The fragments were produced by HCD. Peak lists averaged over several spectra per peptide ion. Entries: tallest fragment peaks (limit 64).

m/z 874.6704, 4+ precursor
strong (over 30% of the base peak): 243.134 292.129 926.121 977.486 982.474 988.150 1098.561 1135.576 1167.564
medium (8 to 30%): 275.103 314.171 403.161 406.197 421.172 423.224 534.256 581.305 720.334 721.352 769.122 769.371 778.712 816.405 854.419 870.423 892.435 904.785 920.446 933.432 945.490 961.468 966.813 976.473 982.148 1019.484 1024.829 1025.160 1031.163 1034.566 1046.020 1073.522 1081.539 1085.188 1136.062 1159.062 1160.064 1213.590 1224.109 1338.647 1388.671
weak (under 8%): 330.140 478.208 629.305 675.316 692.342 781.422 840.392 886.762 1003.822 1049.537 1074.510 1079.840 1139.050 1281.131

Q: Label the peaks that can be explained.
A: b2 at 243.134; internal YQ at 292.129; internal TNN at 330.140; internal EYQ-H2O at 403.161; b3 at 406.197; internal EYQ at 421.172; internal YQW at 478.208; b4 at 534.256; y5 at 581.305; a5 at 692.342; b5 at 720.334; y22+++ at 778.712; y7 at 781.422; y23+++ at 816.405; y24+++ at 854.419; y16++ at 870.423; y25+++ at 892.435; y26+++ at 926.121; y18-CH4SO++ at 945.490; y18++ at 977.486; y27+++ at 988.150; y10-CH4SO at 1034.566; y19++ at 1046.020; y20-CH4SO++ at 1049.537; y20++ at 1081.539; y29+++ at 1085.188; y10 at 1098.561; y22-CH4SO++ at 1135.576; y22-CH4SO++ iso1 at 1136.062; y21++ at 1139.050; y22++ at 1167.564; y11 at 1213.590; y23++ at 1224.109; y24++ at 1281.131; y26++ at 1388.671

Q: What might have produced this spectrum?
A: LEYQWTNNIGDAHTIGTRPDN(+0.98)GM(+15.99)LSLGVSYR
P(correct): 0.99

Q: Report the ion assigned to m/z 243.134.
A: m/z 243.134, ion b2, the first 2 residues (LE), charge 1+.